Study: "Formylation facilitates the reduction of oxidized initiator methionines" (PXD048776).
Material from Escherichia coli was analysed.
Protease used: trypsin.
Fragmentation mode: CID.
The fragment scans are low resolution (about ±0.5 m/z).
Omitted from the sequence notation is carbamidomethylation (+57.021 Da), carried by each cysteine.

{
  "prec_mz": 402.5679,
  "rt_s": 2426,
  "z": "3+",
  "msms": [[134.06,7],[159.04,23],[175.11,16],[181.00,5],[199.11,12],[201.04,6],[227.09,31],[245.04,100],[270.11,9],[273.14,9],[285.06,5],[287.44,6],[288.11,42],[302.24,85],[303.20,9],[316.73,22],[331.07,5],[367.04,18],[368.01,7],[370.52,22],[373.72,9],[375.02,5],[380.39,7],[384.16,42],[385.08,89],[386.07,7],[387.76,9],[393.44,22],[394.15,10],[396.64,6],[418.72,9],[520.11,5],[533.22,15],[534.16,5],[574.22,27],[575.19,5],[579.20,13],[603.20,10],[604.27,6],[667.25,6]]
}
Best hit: KLQYVNEALK, probability 90%
Modifications: none
Molecular formula: C55H92N14O16
Theoretical neutral mass: 1204.6816 Da
Precursor mass error: +0.2 ppm
Bonds covered: 5 of 9
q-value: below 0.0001
Peaks accounted for:
288.11: y5 2+
316.73: b5 2+
331.07: y3
373.72: b6 2+
396.64: prec-H2O 3+
418.72: y7 2+
533.22: b4
534.16: b4 isotope
574.22: y5
575.19: y5 isotope